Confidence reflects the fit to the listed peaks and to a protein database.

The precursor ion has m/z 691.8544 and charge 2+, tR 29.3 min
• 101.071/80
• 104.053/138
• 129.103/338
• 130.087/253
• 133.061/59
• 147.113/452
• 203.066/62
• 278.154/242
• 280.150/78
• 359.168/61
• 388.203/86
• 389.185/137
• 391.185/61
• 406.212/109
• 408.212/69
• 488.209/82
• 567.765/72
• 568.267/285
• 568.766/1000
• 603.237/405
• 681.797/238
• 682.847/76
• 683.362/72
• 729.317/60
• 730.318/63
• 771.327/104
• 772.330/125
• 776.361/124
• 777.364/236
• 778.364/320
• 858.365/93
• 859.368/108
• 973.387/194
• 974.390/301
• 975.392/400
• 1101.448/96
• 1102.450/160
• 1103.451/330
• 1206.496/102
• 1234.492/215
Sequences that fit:
1) EHSELQNRLEK (0.60)
2) KYSGRQDSSNIK (0.05)
3) none of these (0.35)
More than one peptide fits the precursor and some of the fragments.
Observed mass: 1381.694 Da
Peak annotations (first sequence): [(101.07, "imm(Q)"), (129.10, "y1-H2O"), (130.09, "y1-NH3"), (147.11, "y1"), (682.85, "prec-H2O 2+")]

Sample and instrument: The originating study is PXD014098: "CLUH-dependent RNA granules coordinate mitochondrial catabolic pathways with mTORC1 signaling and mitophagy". The specimen is from Mus musculus. Sample conditions: material: primary hepatocytes; genotype: liver-specific Cluh knockout. The protease used was trypsin. Measured on Q Exactive (HCD).